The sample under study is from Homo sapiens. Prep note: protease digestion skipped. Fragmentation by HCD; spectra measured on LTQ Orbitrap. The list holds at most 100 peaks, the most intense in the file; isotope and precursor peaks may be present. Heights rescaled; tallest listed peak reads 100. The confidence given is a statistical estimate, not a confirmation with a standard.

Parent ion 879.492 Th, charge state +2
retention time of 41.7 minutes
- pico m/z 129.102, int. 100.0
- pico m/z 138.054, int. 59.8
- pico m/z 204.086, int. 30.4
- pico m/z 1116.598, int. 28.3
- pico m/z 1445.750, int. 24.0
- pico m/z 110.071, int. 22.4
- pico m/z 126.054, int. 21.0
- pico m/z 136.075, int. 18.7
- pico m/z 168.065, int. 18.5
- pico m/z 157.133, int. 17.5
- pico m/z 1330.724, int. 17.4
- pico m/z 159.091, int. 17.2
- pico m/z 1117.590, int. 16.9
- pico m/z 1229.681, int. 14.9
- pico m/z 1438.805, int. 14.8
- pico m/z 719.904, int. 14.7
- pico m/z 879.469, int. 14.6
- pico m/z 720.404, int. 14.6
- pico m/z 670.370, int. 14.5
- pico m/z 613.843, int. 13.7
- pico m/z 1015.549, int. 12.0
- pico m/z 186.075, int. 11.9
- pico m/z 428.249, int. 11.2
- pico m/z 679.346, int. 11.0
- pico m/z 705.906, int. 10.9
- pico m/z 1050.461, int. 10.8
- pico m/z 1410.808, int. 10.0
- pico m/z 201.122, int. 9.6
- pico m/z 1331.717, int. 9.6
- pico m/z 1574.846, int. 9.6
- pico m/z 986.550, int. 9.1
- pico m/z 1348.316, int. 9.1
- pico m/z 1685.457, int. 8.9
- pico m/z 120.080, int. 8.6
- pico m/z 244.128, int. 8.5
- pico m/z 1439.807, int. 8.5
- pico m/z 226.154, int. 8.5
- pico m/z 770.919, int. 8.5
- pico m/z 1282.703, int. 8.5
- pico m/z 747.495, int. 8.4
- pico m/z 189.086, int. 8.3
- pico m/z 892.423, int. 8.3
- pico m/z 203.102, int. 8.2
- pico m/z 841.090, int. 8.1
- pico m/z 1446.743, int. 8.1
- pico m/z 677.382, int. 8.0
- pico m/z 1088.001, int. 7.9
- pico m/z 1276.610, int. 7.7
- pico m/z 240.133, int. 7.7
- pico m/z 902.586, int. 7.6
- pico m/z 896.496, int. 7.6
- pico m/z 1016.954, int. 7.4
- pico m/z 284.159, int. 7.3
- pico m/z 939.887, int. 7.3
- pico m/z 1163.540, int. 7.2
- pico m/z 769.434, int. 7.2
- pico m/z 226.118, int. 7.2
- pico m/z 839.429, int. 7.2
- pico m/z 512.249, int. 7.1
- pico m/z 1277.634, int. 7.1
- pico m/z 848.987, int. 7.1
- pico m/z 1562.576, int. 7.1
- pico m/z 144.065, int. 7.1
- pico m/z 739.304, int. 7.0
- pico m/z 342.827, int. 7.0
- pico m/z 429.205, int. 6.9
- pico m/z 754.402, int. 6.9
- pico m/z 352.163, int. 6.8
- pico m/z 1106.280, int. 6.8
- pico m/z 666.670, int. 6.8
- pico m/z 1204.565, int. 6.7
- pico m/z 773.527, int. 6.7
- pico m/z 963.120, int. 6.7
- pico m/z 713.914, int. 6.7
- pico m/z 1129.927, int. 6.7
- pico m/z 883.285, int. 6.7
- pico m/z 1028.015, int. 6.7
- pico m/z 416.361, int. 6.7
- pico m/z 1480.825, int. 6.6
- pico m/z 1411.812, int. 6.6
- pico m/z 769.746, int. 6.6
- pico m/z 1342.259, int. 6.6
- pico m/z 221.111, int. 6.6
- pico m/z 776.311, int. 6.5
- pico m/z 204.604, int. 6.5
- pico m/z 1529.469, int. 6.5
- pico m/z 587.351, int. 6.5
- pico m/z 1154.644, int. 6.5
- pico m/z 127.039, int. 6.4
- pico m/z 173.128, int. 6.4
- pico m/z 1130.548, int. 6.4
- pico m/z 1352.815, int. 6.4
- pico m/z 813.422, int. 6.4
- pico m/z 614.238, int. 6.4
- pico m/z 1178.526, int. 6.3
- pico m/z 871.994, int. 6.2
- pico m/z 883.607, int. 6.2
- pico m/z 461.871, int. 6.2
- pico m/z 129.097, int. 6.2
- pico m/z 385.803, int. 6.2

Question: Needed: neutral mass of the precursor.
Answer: Applying (m/z − 1.00728) × 2 yields 1756.969 Da.

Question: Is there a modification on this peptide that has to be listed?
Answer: No reportable modification.

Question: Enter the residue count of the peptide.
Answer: Number of residues: 17.

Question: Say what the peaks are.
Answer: 221.11 (y2), 1015.55 (y10), 1116.60 (y11), 1229.68 (y12), 1330.72 (y13), 1445.75 (y14), 428.25 (b4), 986.55 (b9), 1154.64 (b11), 1282.70 (b12), 670.37 (b13^2), 1438.81 (b14), 719.90 (b14^2), 769.43 (b15^2), 203.10 (y2-H2O), 754.40 (y8-H2O), 813.42 (b8-NH3), 157.13 (a2), 1410.81 (a14), 720.40 (b14^2 iso1), 1331.72 (y13 iso1), 1411.81 (a14 iso1), 1439.81 (b14 iso1), 1446.74 (y14 iso1)

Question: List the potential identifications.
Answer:
1) ALKDTLTSRPAQGVVTT (0.99)